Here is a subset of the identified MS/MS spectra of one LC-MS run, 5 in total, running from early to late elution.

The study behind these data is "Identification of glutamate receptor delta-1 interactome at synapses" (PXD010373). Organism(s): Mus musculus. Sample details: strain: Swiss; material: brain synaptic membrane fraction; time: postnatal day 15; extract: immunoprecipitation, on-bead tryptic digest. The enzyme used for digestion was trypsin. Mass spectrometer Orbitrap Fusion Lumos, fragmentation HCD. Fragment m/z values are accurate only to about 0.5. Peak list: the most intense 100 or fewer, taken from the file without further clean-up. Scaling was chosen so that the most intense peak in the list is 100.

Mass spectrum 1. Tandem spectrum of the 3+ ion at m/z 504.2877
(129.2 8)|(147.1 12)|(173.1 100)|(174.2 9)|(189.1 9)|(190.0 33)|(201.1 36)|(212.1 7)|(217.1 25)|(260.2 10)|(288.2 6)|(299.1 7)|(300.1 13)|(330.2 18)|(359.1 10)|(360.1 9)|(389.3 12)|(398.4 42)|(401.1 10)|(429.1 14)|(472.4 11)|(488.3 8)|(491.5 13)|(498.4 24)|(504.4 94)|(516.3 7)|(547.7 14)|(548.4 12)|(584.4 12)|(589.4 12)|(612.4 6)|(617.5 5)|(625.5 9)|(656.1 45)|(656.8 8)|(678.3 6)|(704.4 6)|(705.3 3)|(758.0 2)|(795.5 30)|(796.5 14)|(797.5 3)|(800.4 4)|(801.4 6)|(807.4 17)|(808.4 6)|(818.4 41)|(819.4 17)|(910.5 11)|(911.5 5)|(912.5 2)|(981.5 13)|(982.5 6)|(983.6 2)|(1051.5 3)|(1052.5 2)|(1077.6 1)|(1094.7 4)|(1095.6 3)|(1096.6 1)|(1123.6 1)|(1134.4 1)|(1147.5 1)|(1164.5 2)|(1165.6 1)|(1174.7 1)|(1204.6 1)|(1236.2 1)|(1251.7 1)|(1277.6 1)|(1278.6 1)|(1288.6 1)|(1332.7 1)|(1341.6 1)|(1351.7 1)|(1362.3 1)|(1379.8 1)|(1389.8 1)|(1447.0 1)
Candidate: SLSELADPNPKVIK, very strong
Precursor mass error: +0.7 ppm
Protein's organism: Mus musculus
Observed mass: 1509.841 Da
Peak identities:
| m/z | ion |
|---|---|
| 129.2 | y1-18 |
| 147.1 | y1 |
| 173.1 | a2 |
| 201.1 | b2 |
| 260.2 | y2 |
| 288.2 | b3 |
| 359.1 | b7^2 or y3 |
| 398.4 | y7^2 |
| 491.5 | y9^2 |
| 498.4 | parent-18^3 |
| 547.7 | y10^2 |
| 584.4 | y5 |
| 612.4 | y11^2 |
| 617.5 | b12-18^2 |
| 656.1 | y12^2 |
| 795.5 | y7 |
| 796.5 | y7 isotope |
| 910.5 | y8 |
| 911.5 | y8 isotope |
| 981.5 | y9 |
| 982.5 | y9 isotope |
| 1094.7 | y10 |
| 1095.6 | y10 isotope |
| 1251.7 | b12 |

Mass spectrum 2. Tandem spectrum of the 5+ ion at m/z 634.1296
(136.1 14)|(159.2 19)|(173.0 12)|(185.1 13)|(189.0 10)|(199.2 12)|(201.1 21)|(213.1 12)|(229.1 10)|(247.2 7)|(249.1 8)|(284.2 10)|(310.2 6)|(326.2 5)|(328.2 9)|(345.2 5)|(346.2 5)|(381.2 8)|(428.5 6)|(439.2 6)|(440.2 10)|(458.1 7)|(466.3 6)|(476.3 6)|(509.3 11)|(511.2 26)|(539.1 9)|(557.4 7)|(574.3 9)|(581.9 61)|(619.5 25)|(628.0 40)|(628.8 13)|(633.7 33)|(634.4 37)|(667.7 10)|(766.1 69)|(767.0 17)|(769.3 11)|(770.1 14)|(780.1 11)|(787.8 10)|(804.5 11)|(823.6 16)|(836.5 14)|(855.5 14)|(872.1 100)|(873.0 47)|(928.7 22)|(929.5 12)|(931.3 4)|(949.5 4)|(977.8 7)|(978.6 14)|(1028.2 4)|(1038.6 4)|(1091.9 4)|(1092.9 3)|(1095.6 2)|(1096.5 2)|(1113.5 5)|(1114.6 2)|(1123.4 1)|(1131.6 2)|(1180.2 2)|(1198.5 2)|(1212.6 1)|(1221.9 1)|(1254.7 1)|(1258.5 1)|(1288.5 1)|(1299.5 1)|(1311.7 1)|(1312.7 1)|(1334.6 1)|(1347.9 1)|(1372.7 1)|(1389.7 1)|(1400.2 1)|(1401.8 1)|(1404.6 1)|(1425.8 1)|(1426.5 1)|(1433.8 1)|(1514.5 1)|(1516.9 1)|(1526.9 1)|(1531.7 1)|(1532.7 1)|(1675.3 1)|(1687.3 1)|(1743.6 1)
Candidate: TSLSSPPWQEVVLPDPVEETRHHAEVVK, strong
Precursor mass error: +0.7 ppm
Protein's organism: Mus musculus
Observed mass: 3165.612 Da
Peak identities:
| m/z | ion |
|---|---|
| 159.2 | immonium W |
| 173.0 | y3^2 |
| 189.0 | b2 |
| 229.1 | y2-17 |
| 284.2 | b3-18 |
| 328.2 | y3-17 |
| 345.2 | y3 |
| 458.1 | b5-18 |
| 476.3 | b5 |
| 539.1 | y9^2 |
| 557.4 | b10^2 |
| 581.9 | y15^3 |
| 619.5 | y16^3 |
| 766.1 | y13^2 |
| 823.6 | y14^2 |
| 872.1 | y15^2 |
| 928.7 | y16^2 |
| 1095.6 | b10-18 |
| 1113.5 | b10 |
| 1114.6 | b10 isotope |

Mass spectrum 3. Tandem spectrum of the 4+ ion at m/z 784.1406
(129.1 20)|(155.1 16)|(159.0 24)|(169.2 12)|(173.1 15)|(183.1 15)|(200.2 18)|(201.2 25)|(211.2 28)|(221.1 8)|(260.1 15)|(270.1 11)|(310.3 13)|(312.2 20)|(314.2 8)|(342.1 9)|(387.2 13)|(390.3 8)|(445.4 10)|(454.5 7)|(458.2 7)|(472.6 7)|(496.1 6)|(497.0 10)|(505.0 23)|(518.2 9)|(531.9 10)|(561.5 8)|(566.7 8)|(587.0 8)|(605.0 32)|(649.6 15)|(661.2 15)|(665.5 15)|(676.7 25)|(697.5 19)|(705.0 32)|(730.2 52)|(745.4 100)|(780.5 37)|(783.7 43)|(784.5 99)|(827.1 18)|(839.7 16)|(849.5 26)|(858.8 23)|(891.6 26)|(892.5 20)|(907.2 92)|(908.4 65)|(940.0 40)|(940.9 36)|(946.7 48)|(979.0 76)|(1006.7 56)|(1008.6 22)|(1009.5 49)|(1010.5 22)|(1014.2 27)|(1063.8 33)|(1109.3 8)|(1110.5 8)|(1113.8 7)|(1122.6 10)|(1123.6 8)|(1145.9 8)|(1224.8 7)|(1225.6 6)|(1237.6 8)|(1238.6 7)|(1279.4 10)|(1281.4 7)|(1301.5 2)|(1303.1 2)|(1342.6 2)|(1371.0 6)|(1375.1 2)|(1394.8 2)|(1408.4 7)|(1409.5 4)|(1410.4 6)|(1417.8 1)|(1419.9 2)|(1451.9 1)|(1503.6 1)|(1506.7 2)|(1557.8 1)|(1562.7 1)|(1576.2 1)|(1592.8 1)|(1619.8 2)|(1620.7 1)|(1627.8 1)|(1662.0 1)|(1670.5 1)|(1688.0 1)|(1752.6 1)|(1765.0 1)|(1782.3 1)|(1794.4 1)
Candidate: GAAPPPAASGHRELALSSPEDLTQDFEELK, strong
Precursor mass error: -1.0 ppm
Protein's organism: Mus musculus
Observed mass: 3132.533 Da
Peak identities:
| m/z | ion |
|---|---|
| 129.1 | b2 |
| 200.2 | b3 |
| 260.1 | y2 |
| 458.2 | b11^2 |
| 518.2 | y4 |
| 665.5 | y5 |
| 780.5 | y6 |
| 827.1 | b18-18^2 |
| 940.0 | b20-18^2 |
| 946.7 | y26^3 |
| 979.0 | y27^3 |
| 1006.7 | b21^2 |
| 1009.5 | y8 |
| 1010.5 | y8 isotope |
| 1113.8 | b23^2 |
| 1122.6 | y9 |
| 1123.6 | y9 isotope |
| 1237.6 | y10 |
| 1238.6 | y10 isotope |
| 1371.0 | y25^2 |
| 1410.4 | y26-18^2 |
| 1619.8 | y14-18 |
| 1620.7 | y14-18 isotope |

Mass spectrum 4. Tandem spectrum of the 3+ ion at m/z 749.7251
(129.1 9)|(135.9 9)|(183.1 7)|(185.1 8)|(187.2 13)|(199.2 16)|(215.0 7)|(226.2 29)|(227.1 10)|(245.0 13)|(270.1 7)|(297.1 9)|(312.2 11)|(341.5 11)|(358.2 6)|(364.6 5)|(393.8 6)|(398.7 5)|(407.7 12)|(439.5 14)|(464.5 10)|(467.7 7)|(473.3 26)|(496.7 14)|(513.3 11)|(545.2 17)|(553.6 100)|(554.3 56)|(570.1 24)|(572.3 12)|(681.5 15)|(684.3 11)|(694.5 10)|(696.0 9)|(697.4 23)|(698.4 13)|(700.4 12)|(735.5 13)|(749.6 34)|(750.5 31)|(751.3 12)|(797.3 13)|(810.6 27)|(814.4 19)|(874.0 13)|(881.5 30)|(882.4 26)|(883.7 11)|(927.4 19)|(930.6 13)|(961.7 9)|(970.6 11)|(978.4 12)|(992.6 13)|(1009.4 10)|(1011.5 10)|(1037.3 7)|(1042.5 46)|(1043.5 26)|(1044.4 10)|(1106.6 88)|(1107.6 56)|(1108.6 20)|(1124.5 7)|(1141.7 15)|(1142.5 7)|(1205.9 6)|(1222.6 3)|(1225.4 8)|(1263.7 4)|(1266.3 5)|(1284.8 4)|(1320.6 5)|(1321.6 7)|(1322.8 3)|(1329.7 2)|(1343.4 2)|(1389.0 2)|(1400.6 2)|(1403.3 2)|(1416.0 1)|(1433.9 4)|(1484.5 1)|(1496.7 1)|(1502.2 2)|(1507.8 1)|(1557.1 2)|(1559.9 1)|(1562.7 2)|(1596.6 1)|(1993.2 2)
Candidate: ILDGGNPFLDVPQALNATTYK, very strong
Precursor mass error: -2.1 ppm
Protein's organism: Mus musculus
Observed mass: 2246.153 Da
Peak identities:
| m/z | ion |
|---|---|
| 129.1 | y1-18 |
| 199.2 | a2 |
| 407.7 | b8^2 |
| 464.5 | b9^2 |
| 553.6 | y10^2 |
| 570.1 | b6 |
| 684.3 | b13^2 |
| 697.4 | y6 |
| 698.4 | y6 isotope |
| 797.3 | b8-17 |
| 810.6 | y7 |
| 814.4 | b8 |
| 881.5 | y8 |
| 927.4 | b9 |
| 1042.5 | b10 |
| 1043.5 | b10 isotope |
| 1106.6 | y10 |
| 1107.6 | y10 isotope |
| 1124.5 | b11-17 |
| 1141.7 | b11 |
| 1142.5 | b11 isotope |
| 1320.6 | y12 |
| 1433.9 | y13 |

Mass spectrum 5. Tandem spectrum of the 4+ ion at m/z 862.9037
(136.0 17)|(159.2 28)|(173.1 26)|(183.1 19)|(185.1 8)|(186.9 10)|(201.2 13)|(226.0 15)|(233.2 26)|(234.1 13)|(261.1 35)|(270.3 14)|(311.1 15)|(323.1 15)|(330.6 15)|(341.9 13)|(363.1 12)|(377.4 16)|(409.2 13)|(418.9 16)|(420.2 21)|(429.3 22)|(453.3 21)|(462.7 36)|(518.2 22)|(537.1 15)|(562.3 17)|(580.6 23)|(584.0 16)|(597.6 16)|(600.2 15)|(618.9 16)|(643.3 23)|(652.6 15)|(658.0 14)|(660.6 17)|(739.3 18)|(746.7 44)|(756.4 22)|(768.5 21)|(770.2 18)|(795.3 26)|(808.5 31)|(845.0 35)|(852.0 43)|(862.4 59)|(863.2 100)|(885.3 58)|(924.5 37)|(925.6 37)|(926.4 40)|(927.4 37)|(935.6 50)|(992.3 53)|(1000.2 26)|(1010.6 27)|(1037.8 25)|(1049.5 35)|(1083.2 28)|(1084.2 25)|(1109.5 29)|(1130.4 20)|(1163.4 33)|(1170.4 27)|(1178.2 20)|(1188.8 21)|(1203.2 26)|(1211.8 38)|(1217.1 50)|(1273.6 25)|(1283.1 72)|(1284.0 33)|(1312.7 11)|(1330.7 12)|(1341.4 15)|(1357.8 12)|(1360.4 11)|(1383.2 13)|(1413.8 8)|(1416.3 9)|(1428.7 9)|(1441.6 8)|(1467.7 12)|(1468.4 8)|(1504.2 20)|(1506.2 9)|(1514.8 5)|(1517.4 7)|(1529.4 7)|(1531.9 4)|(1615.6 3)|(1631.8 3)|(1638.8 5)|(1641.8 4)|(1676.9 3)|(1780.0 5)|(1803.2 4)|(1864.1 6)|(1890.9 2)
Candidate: ERDLELEMGDDYILDLQKYWDLMNSSEK, very strong
Precursor mass error: +0.2 ppm
Protein's organism: Mus musculus
Observed mass: 3447.586 Da
Peak identities:
| m/z | ion |
|---|---|
| 136.0 | immonium Y |
| 159.2 | immonium W |
| 201.2 | b3^2 |
| 363.1 | y3 |
| 643.3 | b5 |
| 652.6 | b11^2 |
| 739.3 | b6-17 |
| 756.4 | b6 |
| 808.5 | y7 |
| 885.3 | b7 |
| 935.6 | y15^2 |
| 992.3 | y16^2 |
| 1109.5 | y9 |
| 1170.4 | b19^2 or b10-18 |
| 1188.8 | y19^2 |
| 1217.1 | y20^2 |
| 1283.1 | y21^2 |
| 1468.4 | y24^2 |
| 1641.8 | y13 |